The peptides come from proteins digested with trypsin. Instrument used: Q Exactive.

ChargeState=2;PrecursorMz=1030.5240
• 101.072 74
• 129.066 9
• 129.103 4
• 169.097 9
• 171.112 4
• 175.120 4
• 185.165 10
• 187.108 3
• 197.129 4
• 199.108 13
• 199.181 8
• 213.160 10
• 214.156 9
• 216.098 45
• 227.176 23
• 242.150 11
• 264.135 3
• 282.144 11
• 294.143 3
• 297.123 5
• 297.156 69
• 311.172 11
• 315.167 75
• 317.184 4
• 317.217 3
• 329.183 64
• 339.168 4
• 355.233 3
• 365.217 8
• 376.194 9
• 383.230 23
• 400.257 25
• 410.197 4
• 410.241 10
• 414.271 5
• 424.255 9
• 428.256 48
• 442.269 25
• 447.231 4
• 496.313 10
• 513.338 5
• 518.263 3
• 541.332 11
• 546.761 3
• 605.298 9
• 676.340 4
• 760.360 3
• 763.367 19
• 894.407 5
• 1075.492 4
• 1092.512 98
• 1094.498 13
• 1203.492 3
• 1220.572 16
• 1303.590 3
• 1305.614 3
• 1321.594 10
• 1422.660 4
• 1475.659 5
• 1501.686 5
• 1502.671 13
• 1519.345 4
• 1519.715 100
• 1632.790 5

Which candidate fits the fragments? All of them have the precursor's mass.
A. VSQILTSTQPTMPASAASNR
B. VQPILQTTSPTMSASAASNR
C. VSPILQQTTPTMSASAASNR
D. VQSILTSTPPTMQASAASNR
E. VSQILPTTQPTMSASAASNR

E: VSQILPTTQPTMSASAASNR. Tally of matched b and y ions: 13 for A, 10 for B, 12 for C, 12 for D and 20 for E.

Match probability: 0.99
Assignments:
175.120  y1 +R
376.194  y3 +SN
447.231  y4 +A
518.263  y5 +A
605.298  y6 +S
676.340  y7 +A
763.367  y8 +S
894.407  y9 +M
1092.512  y11 +PT
546.761  y11²⁺
1220.572  y12 +Q
1321.594  y13 +T
1422.660  y14 +T
1519.715  y15 +P
760.360  y15²⁺
1632.790  y16 +L
187.108  b2 +VS
315.167  b3 +Q
428.256  b4 +I
541.332  b5 +L
1075.492  y11-NH3
1303.590  y13-H2O
1501.686  y15-H2O
1502.671  y15-NH3
169.097  b2-H2O
297.156  b3-H2O
410.241  b4-H2O
400.257  a4
513.338  a5
171.112  int. PT-CO
199.108  int. PT
199.181  int. IL-CO
214.156  int. QI-CO
216.098  int. SQ
227.176  int. IL
242.150  int. QI
311.172  int. SQI-H2O
329.183  int. SQI
355.233  int. QIL
442.269  int. SQIL
101.072  immonium Q